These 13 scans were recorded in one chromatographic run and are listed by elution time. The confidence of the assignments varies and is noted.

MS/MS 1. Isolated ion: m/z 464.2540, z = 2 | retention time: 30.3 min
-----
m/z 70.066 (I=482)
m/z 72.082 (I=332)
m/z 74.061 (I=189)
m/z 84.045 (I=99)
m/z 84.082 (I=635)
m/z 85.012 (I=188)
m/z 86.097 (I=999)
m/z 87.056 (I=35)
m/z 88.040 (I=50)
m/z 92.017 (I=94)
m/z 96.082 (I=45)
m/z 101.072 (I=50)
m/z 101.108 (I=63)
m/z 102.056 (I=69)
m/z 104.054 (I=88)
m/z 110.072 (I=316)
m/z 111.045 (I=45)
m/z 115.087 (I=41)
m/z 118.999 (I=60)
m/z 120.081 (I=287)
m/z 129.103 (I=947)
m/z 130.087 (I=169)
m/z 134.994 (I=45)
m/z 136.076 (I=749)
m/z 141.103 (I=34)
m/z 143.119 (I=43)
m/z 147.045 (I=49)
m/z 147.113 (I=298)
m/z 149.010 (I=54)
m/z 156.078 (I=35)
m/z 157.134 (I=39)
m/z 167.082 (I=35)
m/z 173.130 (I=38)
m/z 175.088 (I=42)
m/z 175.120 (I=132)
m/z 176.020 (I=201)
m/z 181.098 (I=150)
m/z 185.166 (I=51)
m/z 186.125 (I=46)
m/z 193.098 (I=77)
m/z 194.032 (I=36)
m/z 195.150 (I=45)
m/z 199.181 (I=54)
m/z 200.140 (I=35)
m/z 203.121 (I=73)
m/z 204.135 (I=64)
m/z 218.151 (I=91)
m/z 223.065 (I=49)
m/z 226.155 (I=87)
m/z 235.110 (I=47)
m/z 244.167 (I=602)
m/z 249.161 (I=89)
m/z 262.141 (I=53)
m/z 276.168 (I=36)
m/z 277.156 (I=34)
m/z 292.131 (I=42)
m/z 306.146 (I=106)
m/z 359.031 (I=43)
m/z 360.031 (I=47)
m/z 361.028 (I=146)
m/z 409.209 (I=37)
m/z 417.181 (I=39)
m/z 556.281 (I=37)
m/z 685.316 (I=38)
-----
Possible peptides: no confident match

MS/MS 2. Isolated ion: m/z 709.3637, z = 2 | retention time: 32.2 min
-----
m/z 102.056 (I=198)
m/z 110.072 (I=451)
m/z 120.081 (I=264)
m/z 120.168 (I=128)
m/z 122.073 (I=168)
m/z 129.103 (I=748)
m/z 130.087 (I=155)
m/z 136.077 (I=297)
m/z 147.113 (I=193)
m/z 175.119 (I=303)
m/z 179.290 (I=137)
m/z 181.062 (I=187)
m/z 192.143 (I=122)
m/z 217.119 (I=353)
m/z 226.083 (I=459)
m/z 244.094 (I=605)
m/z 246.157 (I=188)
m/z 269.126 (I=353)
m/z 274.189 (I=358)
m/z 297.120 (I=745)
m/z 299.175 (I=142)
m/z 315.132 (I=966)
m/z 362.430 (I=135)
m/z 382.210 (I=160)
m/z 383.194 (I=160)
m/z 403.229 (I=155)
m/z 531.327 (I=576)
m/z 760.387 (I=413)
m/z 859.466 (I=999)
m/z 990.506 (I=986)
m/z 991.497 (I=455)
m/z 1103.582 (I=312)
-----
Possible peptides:
#1 ENALMVNDKEVR (0.99)
Precursor error: +6.9 ppm
Bonds covered: 9 of 11
Annotated peaks: y7 859.466; y8 990.506; b3 315.132; b3-H2O 297.120; b2 244.094; y4 531.327; b2-H2O 226.083; y6 760.387; y2 274.189; y9 1103.582; y1 175.119; a1 102.056; y3 403.229; int. NAL 299.175

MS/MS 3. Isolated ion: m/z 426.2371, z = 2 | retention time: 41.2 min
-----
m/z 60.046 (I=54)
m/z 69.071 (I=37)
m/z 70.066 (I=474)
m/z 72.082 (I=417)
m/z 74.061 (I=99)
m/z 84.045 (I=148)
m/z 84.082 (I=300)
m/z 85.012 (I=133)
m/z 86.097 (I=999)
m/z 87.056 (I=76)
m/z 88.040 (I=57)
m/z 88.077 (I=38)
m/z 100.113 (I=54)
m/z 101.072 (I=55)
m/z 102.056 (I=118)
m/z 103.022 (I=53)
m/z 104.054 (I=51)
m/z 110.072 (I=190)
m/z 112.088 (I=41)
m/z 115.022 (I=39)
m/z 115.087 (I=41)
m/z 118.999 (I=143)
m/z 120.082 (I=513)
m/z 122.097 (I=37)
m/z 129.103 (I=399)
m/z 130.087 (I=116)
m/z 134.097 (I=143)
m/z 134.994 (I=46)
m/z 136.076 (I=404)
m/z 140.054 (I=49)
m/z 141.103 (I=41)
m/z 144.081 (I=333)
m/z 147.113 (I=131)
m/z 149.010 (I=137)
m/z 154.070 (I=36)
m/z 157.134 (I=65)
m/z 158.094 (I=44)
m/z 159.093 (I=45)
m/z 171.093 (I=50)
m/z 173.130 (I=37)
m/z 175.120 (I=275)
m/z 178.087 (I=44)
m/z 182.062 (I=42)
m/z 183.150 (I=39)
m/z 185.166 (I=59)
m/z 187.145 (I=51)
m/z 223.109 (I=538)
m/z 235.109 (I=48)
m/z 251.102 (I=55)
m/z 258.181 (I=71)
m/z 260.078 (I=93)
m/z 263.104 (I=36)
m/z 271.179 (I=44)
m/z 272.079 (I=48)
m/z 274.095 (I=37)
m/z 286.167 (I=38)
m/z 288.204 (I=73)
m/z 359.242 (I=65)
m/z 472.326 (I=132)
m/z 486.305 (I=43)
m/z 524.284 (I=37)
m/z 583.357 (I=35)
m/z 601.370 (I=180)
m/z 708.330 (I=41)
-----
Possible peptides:
#1 SYEIALR (0.80)
Annotated peaks: imm. L/I 86.097; a2 223.109; imm. Y 136.076; y1 175.120; y5 601.370; imm. E-H2O 84.045; y4 472.326; imm. E 102.056; y2 288.204; y3 359.242; b2 251.102; a1 60.046; y1-NH3 158.094; y2-NH3 271.179; imm. R-NH3 112.088; y5-H2O 583.357

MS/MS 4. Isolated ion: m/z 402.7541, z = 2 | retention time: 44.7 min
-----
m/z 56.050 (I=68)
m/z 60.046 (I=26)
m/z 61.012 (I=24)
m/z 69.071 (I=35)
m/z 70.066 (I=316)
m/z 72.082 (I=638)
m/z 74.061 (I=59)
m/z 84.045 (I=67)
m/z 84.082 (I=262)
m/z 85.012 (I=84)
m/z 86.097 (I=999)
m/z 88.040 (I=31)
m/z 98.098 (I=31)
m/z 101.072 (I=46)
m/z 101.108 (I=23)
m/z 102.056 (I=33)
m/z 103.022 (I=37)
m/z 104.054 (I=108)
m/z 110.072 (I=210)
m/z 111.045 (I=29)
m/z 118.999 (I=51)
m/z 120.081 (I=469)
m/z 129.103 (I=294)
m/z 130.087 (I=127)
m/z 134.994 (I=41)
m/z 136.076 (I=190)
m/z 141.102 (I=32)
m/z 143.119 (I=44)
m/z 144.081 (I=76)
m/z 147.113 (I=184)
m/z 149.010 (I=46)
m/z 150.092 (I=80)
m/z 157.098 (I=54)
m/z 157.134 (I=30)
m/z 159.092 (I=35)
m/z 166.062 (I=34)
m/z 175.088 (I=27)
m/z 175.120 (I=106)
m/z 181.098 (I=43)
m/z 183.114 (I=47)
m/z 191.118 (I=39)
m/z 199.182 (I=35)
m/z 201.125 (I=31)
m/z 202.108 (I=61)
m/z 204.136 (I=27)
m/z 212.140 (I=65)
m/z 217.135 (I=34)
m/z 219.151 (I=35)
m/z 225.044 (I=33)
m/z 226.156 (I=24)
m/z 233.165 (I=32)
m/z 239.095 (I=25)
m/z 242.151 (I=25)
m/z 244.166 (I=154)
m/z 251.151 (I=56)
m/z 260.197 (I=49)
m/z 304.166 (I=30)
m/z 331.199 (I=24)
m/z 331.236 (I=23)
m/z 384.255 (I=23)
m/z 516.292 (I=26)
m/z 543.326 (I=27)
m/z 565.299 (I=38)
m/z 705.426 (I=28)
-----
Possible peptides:
#1 VGFVAALK (0.80)
Annotated peaks: imm. L/I 86.097; imm. V 72.082; imm. F 120.081; a2 129.103; imm. K-NH3 84.082; y1 147.113; y1-NH3 130.087; b2 157.098; y2 260.197; b3 304.166; y7 705.426; int. VAA 242.151; imm. K 101.108; y3 331.236

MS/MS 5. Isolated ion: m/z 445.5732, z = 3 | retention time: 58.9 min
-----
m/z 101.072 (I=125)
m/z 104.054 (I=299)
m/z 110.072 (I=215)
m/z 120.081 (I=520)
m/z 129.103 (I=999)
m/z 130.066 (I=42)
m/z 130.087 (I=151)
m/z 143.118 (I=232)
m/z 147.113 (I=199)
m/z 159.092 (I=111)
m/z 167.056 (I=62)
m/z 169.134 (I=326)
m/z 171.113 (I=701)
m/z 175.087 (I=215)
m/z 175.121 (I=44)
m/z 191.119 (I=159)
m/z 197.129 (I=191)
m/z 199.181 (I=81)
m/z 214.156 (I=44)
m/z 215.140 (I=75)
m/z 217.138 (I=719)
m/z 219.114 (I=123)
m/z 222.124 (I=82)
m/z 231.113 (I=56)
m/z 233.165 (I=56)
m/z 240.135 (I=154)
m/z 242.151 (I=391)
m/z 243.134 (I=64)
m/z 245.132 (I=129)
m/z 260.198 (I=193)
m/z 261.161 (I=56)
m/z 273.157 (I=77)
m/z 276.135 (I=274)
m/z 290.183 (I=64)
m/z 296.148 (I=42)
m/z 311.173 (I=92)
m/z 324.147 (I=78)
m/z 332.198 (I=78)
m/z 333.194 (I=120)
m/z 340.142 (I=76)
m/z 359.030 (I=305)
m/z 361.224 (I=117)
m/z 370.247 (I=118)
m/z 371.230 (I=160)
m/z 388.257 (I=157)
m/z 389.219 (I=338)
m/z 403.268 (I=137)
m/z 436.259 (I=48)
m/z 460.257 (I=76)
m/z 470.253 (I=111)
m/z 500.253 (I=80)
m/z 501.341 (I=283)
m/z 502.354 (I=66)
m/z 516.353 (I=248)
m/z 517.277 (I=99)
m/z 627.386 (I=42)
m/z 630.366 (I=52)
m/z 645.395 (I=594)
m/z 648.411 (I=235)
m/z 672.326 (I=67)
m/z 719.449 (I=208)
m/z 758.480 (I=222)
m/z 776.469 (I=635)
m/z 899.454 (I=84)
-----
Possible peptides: no confident match
A peptide near this m/z would explain some peaks: LGAFLQIK [z=2] - y1 147.113; b2 171.113; b3 242.151; y2 260.198; y3 388.257; b4 389.219; y4 501.341; b6 630.366; y5 648.411; y6 719.449; y7 776.469

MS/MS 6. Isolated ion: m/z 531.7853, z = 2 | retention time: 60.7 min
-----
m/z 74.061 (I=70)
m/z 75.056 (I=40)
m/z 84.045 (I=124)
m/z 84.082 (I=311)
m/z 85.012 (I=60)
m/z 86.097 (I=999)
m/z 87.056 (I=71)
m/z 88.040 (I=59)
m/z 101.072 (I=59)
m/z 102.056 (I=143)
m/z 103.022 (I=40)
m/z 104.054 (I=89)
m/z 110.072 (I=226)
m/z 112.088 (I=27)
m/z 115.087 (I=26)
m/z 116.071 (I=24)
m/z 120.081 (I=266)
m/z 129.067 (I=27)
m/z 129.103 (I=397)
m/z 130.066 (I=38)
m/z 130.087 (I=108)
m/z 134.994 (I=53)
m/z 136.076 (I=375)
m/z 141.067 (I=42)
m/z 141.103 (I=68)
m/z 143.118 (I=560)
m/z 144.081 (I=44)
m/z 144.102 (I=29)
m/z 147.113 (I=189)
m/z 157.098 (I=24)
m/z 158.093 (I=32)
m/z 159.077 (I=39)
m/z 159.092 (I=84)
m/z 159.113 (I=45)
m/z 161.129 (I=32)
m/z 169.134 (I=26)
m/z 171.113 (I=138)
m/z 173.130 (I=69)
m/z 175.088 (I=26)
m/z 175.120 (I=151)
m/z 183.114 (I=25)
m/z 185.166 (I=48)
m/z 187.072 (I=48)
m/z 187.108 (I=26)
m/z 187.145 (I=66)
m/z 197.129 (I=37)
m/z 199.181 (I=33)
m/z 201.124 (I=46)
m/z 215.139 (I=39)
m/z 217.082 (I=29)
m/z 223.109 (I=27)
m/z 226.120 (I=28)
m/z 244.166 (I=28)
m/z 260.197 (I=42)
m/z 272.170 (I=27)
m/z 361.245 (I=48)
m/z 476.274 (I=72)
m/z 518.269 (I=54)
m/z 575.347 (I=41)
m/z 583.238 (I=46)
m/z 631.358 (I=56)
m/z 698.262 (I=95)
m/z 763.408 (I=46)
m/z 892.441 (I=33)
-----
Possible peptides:
#1 GIEGMVDTLK (0.90)
Precursor error: +12.6 ppm
Bonds covered: 7 of 9
Annotated peaks: imm. L/I 86.097; a2 143.118; y1-H2O 129.103; imm. K-NH3 84.082; y1 147.113; imm. E 102.056; b2 171.113; imm. E-H2O 84.045; y1-NH3 130.087; imm. M 104.054; y4 476.274; imm. T 74.061; imm. D 88.040; y3 361.245; y7 763.408; y2 260.197; y5 575.347; y8 892.441

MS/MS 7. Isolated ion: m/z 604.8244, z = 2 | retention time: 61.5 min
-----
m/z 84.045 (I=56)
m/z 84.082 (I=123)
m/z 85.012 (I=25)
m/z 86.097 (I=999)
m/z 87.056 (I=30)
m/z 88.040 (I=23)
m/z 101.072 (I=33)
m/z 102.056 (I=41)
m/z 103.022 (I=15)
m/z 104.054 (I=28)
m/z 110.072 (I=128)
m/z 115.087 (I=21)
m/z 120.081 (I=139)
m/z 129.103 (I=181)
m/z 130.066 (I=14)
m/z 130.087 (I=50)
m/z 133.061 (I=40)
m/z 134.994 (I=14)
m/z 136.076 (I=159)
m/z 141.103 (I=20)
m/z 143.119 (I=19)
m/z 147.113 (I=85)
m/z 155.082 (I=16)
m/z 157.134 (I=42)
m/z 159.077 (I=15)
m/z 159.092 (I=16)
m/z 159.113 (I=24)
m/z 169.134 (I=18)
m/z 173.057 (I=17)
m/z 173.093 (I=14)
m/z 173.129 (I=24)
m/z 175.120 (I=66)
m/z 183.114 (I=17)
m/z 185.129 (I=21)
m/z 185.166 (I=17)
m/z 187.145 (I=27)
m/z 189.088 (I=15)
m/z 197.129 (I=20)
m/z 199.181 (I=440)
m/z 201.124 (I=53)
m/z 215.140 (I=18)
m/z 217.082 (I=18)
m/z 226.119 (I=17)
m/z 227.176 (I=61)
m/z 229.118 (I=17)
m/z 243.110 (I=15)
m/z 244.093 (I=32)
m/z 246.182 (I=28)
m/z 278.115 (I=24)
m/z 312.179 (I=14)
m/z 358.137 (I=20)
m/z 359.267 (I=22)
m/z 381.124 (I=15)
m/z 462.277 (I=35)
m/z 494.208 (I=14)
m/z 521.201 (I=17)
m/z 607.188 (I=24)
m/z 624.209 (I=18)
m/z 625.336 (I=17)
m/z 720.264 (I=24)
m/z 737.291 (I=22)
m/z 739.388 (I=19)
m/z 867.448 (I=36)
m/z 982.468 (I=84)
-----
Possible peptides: no confident match

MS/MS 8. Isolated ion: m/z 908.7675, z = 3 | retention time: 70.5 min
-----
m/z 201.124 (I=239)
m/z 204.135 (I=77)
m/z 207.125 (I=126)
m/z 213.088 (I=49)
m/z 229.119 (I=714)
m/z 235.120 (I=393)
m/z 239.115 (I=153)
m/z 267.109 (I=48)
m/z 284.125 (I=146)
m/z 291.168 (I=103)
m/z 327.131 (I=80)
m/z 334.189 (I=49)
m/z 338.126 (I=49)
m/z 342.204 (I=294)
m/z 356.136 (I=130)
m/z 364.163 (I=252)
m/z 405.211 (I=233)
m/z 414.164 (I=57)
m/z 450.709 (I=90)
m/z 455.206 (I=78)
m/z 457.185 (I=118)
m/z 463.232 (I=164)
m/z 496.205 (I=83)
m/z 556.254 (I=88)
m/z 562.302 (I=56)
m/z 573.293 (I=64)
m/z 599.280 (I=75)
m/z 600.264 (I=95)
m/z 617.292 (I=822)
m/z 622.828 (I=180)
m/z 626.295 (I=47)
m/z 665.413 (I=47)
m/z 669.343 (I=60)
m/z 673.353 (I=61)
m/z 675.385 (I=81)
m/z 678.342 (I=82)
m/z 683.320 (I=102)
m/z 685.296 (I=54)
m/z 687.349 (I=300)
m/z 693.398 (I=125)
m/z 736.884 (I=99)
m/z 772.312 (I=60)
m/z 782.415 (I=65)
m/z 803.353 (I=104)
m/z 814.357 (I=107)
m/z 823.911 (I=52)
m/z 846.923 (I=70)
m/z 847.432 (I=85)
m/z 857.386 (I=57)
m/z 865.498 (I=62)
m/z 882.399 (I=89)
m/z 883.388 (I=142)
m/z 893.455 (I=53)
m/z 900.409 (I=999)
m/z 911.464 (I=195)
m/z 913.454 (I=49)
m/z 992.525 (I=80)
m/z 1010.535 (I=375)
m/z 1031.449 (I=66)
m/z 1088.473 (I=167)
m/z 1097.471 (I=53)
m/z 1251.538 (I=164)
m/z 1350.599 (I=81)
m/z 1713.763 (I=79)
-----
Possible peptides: no reliable match

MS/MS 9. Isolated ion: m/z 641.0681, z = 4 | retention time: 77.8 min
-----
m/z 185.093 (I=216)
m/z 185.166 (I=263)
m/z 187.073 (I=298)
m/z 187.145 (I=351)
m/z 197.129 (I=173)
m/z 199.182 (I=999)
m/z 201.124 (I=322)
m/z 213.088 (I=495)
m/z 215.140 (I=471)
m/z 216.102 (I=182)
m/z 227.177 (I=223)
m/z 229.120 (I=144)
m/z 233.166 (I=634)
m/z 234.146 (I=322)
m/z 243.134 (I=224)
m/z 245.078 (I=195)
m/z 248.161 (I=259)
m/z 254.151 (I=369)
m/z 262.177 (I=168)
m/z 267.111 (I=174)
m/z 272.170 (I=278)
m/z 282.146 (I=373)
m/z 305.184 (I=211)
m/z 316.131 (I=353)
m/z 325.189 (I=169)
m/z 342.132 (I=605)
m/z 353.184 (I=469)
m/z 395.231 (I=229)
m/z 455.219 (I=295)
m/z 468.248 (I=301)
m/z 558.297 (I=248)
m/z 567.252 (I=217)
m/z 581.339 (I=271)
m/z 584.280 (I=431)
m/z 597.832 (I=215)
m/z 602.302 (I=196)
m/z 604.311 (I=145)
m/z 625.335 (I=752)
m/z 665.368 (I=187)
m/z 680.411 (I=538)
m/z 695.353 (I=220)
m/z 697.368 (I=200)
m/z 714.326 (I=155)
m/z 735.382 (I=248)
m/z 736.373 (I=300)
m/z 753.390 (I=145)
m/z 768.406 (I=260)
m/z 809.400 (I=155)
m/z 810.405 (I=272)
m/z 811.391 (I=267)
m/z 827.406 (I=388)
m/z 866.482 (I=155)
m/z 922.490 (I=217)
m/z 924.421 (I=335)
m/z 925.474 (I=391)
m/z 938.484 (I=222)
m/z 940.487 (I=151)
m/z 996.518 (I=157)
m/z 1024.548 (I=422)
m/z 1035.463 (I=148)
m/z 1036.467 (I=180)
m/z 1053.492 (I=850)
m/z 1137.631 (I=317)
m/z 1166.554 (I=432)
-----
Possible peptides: none found

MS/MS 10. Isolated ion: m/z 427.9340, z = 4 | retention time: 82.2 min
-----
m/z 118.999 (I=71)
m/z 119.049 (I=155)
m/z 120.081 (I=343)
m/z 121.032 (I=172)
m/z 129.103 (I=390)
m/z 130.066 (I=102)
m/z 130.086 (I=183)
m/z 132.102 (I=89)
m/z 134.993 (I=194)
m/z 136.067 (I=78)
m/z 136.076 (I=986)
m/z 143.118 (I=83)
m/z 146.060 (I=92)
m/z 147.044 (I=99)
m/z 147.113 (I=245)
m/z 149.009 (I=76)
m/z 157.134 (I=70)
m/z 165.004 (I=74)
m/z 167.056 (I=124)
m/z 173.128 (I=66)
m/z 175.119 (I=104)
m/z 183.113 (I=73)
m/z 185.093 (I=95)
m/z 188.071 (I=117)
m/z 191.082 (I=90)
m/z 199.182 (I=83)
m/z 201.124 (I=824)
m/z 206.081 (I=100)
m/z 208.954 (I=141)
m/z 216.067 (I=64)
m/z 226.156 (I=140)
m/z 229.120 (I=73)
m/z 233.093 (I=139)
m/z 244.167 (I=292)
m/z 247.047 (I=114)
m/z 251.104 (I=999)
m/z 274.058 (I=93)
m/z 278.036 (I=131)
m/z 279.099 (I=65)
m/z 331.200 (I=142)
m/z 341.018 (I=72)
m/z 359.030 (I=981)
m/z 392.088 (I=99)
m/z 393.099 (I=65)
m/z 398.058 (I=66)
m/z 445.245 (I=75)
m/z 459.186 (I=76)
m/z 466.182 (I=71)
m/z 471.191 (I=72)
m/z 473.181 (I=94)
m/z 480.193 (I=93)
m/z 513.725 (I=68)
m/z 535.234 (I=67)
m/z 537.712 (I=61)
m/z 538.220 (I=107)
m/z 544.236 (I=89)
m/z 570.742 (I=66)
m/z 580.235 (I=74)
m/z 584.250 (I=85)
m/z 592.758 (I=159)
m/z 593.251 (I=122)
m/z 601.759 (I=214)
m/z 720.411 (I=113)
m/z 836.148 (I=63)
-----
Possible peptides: unknown

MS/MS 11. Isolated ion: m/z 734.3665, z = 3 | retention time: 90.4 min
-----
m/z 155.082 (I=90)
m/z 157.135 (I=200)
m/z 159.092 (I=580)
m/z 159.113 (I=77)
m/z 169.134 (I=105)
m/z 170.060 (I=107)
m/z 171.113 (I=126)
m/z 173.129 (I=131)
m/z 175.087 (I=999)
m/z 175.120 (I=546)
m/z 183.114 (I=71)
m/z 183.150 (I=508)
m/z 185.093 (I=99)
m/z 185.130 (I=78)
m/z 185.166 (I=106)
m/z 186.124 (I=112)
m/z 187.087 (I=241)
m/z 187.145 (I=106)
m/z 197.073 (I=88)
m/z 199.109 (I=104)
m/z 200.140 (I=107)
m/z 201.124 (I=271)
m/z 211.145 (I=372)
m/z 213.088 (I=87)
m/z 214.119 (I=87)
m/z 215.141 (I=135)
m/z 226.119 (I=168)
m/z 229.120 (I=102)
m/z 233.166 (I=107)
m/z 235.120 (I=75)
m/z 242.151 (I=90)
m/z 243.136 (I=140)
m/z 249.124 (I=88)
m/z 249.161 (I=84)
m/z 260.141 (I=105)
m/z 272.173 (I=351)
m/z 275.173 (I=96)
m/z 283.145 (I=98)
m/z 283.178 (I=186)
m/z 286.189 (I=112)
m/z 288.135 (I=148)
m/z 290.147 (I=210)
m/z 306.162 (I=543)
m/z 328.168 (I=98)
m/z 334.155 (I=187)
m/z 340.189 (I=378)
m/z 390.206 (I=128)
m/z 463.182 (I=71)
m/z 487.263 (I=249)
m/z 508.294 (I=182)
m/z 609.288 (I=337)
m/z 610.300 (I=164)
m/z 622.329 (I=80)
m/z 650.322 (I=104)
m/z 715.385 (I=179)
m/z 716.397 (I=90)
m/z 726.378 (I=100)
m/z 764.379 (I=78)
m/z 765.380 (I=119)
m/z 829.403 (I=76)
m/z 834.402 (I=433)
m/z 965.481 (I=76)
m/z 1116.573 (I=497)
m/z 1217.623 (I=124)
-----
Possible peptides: unidentified

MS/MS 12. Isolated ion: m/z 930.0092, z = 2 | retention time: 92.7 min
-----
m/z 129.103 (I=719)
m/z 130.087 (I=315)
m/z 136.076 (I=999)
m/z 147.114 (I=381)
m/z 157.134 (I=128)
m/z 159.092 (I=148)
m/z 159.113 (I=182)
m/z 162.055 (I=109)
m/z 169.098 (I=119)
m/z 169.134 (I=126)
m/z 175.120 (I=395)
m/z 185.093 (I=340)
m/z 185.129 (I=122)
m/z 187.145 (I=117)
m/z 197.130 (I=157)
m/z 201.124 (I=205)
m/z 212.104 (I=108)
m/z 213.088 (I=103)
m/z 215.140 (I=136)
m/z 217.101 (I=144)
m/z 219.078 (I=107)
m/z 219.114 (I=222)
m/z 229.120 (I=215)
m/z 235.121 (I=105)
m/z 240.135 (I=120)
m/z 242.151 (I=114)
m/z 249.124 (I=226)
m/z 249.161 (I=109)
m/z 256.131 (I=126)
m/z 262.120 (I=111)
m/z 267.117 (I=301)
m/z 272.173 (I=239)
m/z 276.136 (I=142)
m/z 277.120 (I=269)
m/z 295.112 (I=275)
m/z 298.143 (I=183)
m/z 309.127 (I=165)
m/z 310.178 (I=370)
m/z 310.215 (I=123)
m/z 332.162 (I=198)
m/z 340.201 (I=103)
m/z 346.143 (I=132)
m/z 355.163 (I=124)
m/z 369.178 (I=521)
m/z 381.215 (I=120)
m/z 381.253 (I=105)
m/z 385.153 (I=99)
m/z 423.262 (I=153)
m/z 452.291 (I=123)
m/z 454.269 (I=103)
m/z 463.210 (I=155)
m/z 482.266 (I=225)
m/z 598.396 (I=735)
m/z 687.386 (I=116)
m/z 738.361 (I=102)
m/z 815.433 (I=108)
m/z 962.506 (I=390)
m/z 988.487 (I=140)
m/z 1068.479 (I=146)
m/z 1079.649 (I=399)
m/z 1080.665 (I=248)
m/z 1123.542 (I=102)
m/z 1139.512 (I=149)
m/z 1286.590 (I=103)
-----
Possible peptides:
#1 YMIDASVPAEAIPVIAAK (0.35)
Annotated peaks: imm. Y 136.076; y6 598.396; y1-H2O 129.103; int. PAEA 369.178; y11 1079.649; y1 147.114; y1-NH3 130.087; a2 267.117; b2 295.112; y2-NH3 201.124; int. IPV 310.215

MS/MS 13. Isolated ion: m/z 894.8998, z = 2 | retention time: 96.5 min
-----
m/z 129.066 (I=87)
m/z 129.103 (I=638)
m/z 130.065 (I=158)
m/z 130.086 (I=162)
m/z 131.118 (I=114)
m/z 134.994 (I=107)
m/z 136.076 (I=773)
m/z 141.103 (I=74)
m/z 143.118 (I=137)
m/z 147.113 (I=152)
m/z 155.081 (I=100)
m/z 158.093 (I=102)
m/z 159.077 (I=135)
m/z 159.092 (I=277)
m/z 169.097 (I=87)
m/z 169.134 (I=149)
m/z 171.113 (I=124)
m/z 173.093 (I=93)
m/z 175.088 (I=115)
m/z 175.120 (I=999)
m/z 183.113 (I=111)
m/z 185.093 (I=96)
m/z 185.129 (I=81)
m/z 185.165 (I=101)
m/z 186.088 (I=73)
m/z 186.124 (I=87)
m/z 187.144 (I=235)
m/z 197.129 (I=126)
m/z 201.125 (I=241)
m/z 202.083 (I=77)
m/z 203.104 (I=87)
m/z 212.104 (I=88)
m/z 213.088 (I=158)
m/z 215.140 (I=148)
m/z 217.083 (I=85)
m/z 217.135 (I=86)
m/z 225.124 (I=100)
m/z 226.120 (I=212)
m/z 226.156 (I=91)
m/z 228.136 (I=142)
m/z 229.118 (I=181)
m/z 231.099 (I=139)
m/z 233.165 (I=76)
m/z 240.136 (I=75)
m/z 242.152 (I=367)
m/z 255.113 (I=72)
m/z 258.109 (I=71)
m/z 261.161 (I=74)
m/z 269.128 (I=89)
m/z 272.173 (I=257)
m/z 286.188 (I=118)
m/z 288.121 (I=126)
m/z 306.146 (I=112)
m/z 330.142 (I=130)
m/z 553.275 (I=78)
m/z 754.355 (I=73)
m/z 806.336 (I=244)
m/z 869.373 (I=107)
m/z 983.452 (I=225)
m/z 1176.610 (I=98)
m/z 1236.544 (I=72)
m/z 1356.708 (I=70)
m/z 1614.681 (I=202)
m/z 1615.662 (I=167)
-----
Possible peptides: unidentified

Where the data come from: Species listed for the study: Candidatus Kuenenia stuttgartensis and Candidatus Brocadia sapporoensis. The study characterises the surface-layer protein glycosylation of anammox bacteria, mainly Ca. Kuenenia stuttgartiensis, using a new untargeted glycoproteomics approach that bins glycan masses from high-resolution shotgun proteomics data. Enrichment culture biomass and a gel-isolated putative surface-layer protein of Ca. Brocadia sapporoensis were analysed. Recorded for this sample: material: enrichment culture biomass. Peptides were produced with trypsin as the protease. MS2 spectra: HCD, acquired on Q Exactive.